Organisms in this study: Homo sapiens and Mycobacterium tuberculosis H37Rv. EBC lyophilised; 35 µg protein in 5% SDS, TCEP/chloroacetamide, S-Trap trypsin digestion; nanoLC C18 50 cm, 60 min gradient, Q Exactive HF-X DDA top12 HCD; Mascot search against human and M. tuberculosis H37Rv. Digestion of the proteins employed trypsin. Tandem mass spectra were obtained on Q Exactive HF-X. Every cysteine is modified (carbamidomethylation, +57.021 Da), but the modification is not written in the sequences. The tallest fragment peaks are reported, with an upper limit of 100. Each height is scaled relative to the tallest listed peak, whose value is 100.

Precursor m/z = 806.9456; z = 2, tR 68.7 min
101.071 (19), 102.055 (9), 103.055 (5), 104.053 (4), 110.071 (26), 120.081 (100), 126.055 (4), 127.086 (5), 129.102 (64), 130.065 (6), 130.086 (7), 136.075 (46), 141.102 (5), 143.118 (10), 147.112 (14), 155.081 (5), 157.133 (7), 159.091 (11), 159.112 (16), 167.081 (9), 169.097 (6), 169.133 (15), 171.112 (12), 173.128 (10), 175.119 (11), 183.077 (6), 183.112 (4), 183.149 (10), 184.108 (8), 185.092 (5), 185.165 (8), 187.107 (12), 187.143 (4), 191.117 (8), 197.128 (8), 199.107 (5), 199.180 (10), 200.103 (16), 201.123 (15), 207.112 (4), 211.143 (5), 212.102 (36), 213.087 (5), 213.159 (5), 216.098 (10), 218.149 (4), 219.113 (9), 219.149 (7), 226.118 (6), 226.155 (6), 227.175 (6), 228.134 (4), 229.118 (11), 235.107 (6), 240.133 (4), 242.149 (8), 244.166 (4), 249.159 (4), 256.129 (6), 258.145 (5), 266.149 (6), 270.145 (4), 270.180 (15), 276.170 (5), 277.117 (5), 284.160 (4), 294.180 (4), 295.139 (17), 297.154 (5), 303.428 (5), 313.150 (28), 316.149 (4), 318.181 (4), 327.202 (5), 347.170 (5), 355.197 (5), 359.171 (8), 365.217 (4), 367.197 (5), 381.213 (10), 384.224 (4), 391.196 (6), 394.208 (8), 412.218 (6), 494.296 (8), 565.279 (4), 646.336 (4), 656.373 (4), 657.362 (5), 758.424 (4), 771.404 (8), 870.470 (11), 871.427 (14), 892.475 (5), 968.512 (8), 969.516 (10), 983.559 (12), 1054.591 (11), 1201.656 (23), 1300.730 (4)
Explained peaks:
147.112,y1 +K
294.180,y2 +F
381.213,y3 +S
494.296,y4 +I
657.362,y5 +Y
771.404,y6 +N
870.470,y7 +V
983.559,y8 +L
1054.591,y9 +A
1201.656,y10 +F
1300.730,y11 +V
212.102,b2 +PN
313.150,b3 +T
412.218,b4 +V
129.102,y1-H2O
130.086,y1-NH3
276.170,y2-H2O
295.139,b3-H2O
394.208,b4-H2O
184.108,a2
384.224,a4
318.181,int VFA
327.202,int LVN
391.196,int NYI
120.081,Imm-F
136.075,Imm-Y
ID: PNTVFALVNYISFK
How sure: near certain, 99%
Bond coverage: 12 of 13; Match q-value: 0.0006; Protein match: Alpha-1-antiproteinase (SERPINA1, P34955); Species: Bos taurus; Precursor neutral mass: 1611.877 Da; Order not fixed by the main ion series: P1-N2